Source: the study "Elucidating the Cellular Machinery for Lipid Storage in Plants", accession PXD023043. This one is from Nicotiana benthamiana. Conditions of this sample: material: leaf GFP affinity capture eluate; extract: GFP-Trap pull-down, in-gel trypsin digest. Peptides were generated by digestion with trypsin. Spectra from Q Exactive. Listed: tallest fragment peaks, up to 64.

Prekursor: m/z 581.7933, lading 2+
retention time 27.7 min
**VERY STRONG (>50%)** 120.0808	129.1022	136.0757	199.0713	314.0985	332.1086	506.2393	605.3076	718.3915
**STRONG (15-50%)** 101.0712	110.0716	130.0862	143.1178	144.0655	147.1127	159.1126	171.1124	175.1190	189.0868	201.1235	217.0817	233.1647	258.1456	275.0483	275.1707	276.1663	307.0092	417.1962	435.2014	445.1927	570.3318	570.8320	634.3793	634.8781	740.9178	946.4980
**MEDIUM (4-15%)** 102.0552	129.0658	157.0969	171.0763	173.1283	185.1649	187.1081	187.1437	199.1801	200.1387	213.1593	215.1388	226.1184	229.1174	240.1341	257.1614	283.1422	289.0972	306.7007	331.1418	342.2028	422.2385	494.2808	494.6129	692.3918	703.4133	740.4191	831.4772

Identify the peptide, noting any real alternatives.
1) DTDLIVAC(+57.02)QK - confident

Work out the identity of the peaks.
imm Q = 101.07 | y1-H2O = 129.10 | y1-NH3 = 130.09 | int VA-CO = 143.12 | y1 = 147.11 | int VA = 171.11 | int IV-CO = 185.16 | a2 = 189.09 | b2-H2O = 199.07 | int DL-CO = 201.12 | int IV = 213.16 | b2 = 217.08 | int DL = 229.12 | y2-H2O = 257.16 | y2-NH3 = 258.15 | y2 = 275.17 | int C(+57.02)Q = 289.10 | b3-H2O = 314.10 | int VAC(+57.02) = 331.14 | b3 = 332.11 | int DLI = 342.20 | a4 = 417.20 | y3 = 435.20 | b4 = 445.19 | y4 = 506.24 | y5 = 605.31 | y6 = 718.39 | y7 = 831.48 | y8 = 946.50

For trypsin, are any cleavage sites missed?
No site was missed.

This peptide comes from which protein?
Rhodanese-like domain-containing protein 11, chloroplastic isoform X1 (LOC104230545, A0A1U7WWJ6, Nicotiana sylvestris), residues 172 to 181; it is shared, with other genes numbering 2.

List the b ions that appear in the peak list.
b2, b3 and b4.